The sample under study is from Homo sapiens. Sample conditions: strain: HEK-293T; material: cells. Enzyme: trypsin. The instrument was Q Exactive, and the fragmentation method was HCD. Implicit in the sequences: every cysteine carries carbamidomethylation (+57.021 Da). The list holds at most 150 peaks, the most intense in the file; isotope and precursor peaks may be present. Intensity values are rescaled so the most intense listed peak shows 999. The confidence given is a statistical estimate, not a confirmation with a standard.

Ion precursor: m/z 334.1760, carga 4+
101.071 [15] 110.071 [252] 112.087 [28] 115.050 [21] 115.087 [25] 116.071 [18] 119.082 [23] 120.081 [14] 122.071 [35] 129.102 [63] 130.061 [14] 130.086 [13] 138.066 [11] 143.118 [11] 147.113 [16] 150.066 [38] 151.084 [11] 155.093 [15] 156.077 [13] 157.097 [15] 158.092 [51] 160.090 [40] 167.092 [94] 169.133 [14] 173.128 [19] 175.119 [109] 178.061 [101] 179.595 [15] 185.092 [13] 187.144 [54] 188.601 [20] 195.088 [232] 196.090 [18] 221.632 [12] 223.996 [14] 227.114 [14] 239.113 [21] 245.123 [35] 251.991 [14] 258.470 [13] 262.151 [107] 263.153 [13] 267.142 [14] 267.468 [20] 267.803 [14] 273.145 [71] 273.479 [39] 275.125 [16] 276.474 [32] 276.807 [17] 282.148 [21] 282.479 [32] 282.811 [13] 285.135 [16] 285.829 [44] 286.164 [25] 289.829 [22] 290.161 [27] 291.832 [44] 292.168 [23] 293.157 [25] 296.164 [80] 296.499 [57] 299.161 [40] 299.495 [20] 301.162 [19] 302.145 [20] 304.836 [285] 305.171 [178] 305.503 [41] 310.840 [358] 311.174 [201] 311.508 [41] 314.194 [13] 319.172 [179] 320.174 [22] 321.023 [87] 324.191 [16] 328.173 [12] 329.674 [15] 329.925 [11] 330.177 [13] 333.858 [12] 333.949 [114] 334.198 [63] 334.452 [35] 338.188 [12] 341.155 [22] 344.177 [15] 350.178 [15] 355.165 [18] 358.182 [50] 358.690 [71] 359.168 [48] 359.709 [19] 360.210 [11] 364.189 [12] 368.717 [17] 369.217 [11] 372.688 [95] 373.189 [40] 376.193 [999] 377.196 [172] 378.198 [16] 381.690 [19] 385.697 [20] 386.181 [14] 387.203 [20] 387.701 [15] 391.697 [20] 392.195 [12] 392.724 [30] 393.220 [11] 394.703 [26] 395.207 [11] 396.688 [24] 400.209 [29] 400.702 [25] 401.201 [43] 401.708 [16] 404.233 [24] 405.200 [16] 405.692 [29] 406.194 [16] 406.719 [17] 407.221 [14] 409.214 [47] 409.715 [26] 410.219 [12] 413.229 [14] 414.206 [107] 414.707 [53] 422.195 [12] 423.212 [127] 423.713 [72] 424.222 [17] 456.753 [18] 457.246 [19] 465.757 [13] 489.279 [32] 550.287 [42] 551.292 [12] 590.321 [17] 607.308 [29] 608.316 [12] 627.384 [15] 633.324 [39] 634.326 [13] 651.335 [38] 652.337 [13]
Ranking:
* GHKFHHTIGGSR | 99%
PTMs: none; Molecular formula: C58H88N22O15; Monoisotopic mass: 1332.6800 Da; Mass error: -3.8 ppm; Intensity explained: 48%; Bond coverage: 8 of 11; Taxon: Homo sapiens; Neutral mass: 1332.675 Da
Labelled peaks:
ion	m/z
H immonium	110.071
R-NH3 immonium	112.087
internal GG	115.050
F immonium	120.081
y3-H2O 2+	151.084
y1-NH3	158.092
y3 2+	160.090
a2	167.092
y1	175.119
y4-H2O 2+	179.595
y4 2+	188.601
b2	195.088
b2 M+1	196.090
b4-NH3 2+	227.114
internal HT	239.113
y2-NH3	245.123
y2	262.151
y2 M+1	263.153
internal HH	275.125
b7 3+	282.479
b7 3+ M+1	282.811
internal FH	285.135
y3-H2O	301.162
y3-NH3	302.145
y3	319.172
y3 M+1	320.174
precursor-H2O 4+	329.674
precursor-H2O 4+ M+1	329.925
precursor-H2O 4+ M+2	330.177
b10 3+	358.182
y4-NH3	359.168
b6 2+	372.688
b6 2+ M+1	373.189
y4	376.193
y4 M+1	377.196
y4 M+2	378.198
internal HKF	413.229
b7-H2O 2+	414.206
b7-H2O 2+ M+1	414.707
internal FHH	422.195
b7 2+	423.212
b7 2+ M+1	423.713
y5	489.279
internal HKFH	550.287
internal HKFH M+1	551.292
y6	590.321
b5	607.308
b5 M+1	608.316